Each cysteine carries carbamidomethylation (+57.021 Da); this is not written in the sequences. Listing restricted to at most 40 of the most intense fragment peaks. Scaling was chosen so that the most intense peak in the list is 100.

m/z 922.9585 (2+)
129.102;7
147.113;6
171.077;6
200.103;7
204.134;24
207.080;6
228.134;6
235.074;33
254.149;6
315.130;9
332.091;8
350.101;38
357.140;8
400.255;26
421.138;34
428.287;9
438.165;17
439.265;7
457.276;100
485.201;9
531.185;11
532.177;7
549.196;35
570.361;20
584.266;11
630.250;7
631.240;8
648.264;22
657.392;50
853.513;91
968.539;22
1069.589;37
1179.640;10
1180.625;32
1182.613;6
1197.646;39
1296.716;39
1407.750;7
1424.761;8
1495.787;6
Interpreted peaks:
  147.113 y1 +K
  204.134 y2 +G
  400.255 y4 +PV
  457.276 y5 +G
  570.361 y6 +I
  657.392 y7 +S
  853.513 y9 +PV
  968.539 y10 +D
  1069.589 y11 +T
  1197.646 y12 +Q
  1296.716 y13 +V
  1424.761 y14 +Q
  235.074 b2 +M[+15.9949]S
  350.101 b3 +D
  421.138 b4 +A
  549.196 b5 +Q
  648.264 b6 +V
  129.102 y1-H2O
  1179.640 y12-H2O
  1180.625 y12-NH3
  1407.750 y14-NH3
  171.077 b2-CH4SO
  332.091 b3-H2O
  357.140 b4-CH4SO
  485.201 b5-CH4SO
  531.185 b5-H2O
  584.266 b6-CH4SO
  630.250 b6-H2O
  631.240 b6-NH3
  207.080 a2
  200.103 AQ internal
  228.134 QV internal
  254.149 GPV internal
  315.130 DAQ internal
Top hit: M[+15.9949]SDAQVQTDPVSIGPVGK [0.99]
Mods: oxidation on M1
Molecular formula: C77H129N21O29S
Matched intensity: 94%
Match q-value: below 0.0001
From protein: Breast carcinoma-amplified sequence 1 homolog (Bcas1, Q80YN3)
Residues: 614-631
Taxon: Mus musculus
Measured neutral mass: 1843.902 Da
Order taken from the database: M1-S2, P10-V11, P15-V16

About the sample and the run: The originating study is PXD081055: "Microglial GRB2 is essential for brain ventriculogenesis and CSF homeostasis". The analysed material came from Mus musculus. Sample conditions: material: whole brain; genotype: wild type (Grb2 fl/fl control). Proteolysis: trypsin. Data were collected with HCD fragmentation on Q Exactive Plus.